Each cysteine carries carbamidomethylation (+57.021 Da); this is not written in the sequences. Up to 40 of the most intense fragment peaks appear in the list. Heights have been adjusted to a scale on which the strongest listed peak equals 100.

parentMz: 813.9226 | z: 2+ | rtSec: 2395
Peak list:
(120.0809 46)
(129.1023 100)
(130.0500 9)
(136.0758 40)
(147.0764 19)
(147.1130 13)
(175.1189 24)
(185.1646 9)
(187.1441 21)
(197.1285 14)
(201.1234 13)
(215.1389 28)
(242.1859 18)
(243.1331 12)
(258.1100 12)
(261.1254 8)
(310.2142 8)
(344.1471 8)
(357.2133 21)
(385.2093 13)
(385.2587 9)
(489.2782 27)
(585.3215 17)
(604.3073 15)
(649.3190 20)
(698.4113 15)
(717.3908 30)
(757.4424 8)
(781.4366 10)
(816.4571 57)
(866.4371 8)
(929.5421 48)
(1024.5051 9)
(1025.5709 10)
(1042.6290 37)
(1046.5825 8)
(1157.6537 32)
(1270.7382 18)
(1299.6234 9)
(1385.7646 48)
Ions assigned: y1 +Q = 147.0764, y5 = 649.3190, y11 = 1299.6234, b2 +IT = 215.1389, y1-NH3 = 130.0500, y2-H2O = 258.1100, y9-NH3 = 1024.5051, b2-H2O = 197.1285, b3-H2O = 310.2142, a2 = 187.1441, EALA internal = 385.2093, imm(Y) = 136.0758
Interpretation: ITIEEALAHPYLEQ [80%]

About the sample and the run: The sample was taken from Pocillopora acuta. The proteins were cleaved with trypsin. Instrument: Q Exactive HF, HCD.